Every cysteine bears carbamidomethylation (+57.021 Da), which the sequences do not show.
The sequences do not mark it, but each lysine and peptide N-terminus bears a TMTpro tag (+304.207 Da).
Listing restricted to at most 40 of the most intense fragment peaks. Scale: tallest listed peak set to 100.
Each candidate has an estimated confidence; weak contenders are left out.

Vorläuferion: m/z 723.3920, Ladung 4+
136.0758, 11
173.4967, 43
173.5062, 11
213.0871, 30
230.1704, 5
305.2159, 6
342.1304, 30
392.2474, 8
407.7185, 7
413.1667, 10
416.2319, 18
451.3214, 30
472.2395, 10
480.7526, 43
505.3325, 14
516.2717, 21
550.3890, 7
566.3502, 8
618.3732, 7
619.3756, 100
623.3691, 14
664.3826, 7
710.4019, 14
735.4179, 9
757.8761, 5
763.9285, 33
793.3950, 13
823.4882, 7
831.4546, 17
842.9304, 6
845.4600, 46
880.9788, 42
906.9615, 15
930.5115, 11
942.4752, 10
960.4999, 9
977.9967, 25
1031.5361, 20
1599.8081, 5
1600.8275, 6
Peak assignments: none made
Likeliest peptide: no reliable match

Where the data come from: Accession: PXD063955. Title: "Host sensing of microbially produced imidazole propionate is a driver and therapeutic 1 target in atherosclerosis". The origin of the sample is Mus musculus. enzyme=trypsin. Mass spectrometer: Orbitrap Fusion. Fragmentation method: HCD.